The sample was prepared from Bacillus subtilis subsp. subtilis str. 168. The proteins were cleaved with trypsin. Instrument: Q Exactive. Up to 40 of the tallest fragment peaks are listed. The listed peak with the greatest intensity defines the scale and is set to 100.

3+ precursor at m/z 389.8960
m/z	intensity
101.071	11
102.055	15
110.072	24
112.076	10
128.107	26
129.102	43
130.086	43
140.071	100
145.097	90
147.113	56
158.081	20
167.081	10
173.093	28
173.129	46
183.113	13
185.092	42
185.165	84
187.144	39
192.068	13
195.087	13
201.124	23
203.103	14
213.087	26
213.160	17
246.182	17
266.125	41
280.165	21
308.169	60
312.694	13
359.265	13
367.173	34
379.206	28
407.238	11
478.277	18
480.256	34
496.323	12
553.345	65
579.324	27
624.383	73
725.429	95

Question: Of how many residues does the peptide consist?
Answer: Peptide length = 11 residues.

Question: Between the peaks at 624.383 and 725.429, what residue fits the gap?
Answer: The step is 101.046; threonine (T) has residue mass 101.048 and matches it.

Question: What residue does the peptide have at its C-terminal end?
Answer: K, lysine.

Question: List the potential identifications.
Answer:
1) ETLVTAGHIVK	very high, 99%

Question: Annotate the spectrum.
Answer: a1 at 102.055, Imm-H at 110.072, y1-H2O at 129.102, y1-NH3 at 130.086, y1 at 147.113, a2 at 203.103, b2-H2O at 213.087, y2 at 246.182, int(AGH) at 266.125, int(GHI) at 308.169, y6++ at 312.694, y3 at 359.265, int(TAGH) at 367.173, int(AGHI) at 379.206, int(GHIV) at 407.238, y4 at 496.323, y5 at 553.345, y6 at 624.383, y7 at 725.429

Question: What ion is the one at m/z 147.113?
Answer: The ion observed at m/z 147.113 is y1. It represents the last residue (K), charge 1+.

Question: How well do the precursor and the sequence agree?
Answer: Error in ppm: +0.2 (calculated m/z 389.8959).

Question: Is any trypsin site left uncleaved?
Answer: Zero.